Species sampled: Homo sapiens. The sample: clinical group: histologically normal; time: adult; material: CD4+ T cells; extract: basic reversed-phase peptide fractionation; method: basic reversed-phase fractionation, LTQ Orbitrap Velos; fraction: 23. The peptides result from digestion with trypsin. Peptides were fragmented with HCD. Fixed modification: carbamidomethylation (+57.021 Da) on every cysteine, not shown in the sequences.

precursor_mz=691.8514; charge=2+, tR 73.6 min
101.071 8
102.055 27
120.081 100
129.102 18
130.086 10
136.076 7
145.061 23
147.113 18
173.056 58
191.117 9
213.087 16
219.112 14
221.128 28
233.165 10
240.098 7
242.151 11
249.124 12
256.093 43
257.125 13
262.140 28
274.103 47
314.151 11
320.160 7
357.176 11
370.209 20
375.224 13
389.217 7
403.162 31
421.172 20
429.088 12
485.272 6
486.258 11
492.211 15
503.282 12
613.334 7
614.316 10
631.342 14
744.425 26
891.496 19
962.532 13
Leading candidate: [Carbamyl]-ETFAFIQQLDK, 99%
Modified residues: carbamylation on the N-terminus
Formula: C63H95N15O20
Theoretical neutral mass: 1381.6878 Da
Bonds covered: 10 of 10
Species: Homo sapiens
Peak labels:
101.071,immonium Q
102.055,immonium E
120.081,immonium F
129.102,y1-H2O
130.086,y1-NH3
145.061,a1
147.113,y1
173.056,b1
191.117,int(FA-CO)
219.112,int(FA)
221.128,int(TF-CO)
242.151,int(IQ)
249.124,int(TF)
256.093,b2-H2O
257.125,int(QQ)
262.140,y2
274.103,b2
320.160,int(TFA)
357.176,int(QLD)
370.209,int(IQQ)
375.224,y3
389.217,int(FIQ)
403.162,b3-H2O
421.172,b3
485.272,y4-H2O
486.258,y4-NH3
492.211,b4
503.282,y4
613.334,y5-H2O
614.316,y5-NH3
631.342,y5
744.425,y6
891.496,y7
962.532,y8